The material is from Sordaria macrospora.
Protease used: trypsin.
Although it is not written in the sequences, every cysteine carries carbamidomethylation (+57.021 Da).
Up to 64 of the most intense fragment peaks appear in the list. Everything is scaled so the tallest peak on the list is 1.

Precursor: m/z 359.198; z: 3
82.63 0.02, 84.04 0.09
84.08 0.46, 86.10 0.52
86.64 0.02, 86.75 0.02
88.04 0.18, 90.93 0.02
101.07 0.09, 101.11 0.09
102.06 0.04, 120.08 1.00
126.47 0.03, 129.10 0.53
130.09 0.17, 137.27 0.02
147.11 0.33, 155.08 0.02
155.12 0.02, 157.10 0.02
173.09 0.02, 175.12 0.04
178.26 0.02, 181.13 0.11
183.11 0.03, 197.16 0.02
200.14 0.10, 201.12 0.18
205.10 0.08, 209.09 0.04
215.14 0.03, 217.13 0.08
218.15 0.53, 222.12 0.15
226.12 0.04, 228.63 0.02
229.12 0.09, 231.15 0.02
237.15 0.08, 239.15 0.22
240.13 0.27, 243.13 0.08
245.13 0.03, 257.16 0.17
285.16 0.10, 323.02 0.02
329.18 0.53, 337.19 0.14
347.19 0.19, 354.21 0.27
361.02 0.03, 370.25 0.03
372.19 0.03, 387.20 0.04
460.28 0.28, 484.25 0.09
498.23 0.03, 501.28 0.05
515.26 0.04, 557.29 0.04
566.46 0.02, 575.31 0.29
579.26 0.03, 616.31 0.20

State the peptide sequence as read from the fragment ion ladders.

Converting the precursor at m/z 359.198 (3+) to neutral mass gives 1074.572 Da.

Starting from water plus a proton (19.018), the y series reads from the C-terminus:
y1 147.11: +128.09 = K
y2 218.15: +71.04 = A
y3 347.19: +129.04 = E
y4 460.28: +113.09 = L/I
y5 575.31: +115.03 = D
From the last y ion up to MH+: 500.27 = a gap of unknown composition

b series | from N-terminus | start H+ (1.007):
b2 257.16: +256.15 = tentatively K + Q, order unknown
b3 354.21: +97.05 = P
b4 501.28: +147.07 = F
b5 616.31: +115.03 = D

That gives [256.15 Da]PFDLEAK; these steps do not settle the rest. L is written for L/I.

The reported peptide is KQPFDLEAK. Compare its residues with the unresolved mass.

Gap 256.15 -> KQ (256.154)
The whole peptide comes to 1074.571 Da, against 1074.572 measured.

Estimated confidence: confident
Interpreted peaks:
147.11 y1
218.15 y2
347.19 y3
460.28 y4
575.31 y5
257.16 b2
354.21 b3
501.28 b4
616.31 b5
129.10 y1-H2O
130.09 y1-NH3
200.14 y2-H2O
201.12 y2-NH3
329.18 y3-H2O
557.29 y5-H2O
239.15 b2-H2O
240.13 b2-NH3
120.08 b2-H2O^2
337.19 b3-NH3
484.25 b4-NH3
101.11 a1
215.14 int. LE-CO
217.13 int. PF-CO
226.12 int. QP
229.12 int. DL
243.13 int. LE
245.13 int. PF
84.04 E-H2O immonium
84.08 K-NH3 immonium
86.10 L/I immonium
88.04 D immonium
101.07 Q immonium
102.06 E immonium